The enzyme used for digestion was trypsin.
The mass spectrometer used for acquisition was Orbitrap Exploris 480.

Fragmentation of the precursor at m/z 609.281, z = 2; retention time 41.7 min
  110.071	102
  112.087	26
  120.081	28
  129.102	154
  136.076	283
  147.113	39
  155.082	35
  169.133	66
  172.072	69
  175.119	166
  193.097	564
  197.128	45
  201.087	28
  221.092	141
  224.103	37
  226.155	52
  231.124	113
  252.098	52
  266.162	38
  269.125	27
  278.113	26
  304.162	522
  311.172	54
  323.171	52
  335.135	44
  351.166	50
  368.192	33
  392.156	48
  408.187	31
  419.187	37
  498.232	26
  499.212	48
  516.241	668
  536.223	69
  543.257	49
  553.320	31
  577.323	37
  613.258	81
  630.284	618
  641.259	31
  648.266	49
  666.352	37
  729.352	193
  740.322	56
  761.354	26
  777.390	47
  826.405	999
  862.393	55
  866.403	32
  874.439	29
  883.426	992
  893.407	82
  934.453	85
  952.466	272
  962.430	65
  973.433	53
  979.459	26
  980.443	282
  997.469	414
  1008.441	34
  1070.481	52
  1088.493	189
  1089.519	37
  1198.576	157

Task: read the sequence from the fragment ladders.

Precursor: m/z 609.281; charge: 2+; neutral mass: 1216.547 Da.

y ladder as read from the C-terminus, with water plus a proton (19.018) as the base:
y1 175.119: +156.101 = R
y2 304.162: +129.043 = E
y3 419.187: +115.025 = D
y4 516.241: +97.054 = P
y5 630.284: +114.043 = N
y6 729.352: +99.068 = V
y7 826.405: +97.053 = P
y8 883.426: +57.021 = G
y9 997.469: +114.043 = N
End of the y ladder to MH+: 220.09 = possibly G + Y (order not shown)

Here is the b series, read from the N-terminus and starting from a proton (1.007):
b2 221.092: +220.085 = possibly G + Y (order not shown)
b3 335.135: +114.043 = N
b4 392.156: +57.021 = G

That gives {220.085}NGPVNPDER; these steps do not settle the rest.

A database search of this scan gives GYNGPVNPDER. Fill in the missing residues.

GY weighs 220.085, for the gap of 220.085.
Total: 1216.547 Da calculated, 1216.547 Da from the precursor.

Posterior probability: 99%
Ion assignments: y_1 (175.12), y_2 (304.16), y_3 (419.19), y_4 (516.24), y_5 (630.28), y_6 (729.35), y_7 (826.41), y_8 (883.43), y_9 (997.47), b_2 (221.09), b_3 (335.14), b_4 (392.16), y_4-H2O (498.23), y_4-NH3 (499.21), y_5-NH3 (613.26), y_8-NH3 (866.40), y_9-H2O (979.46), y_9-NH3 (980.44), a_2 (193.10), int GP (155.08), int PV-CO (169.13), int NG (172.07), int PV (197.13), int NGP (269.13), int YN (278.11), int PVN (311.17), int NGPV (368.19), immonium R-NH3 (112.09), immonium Y (136.08)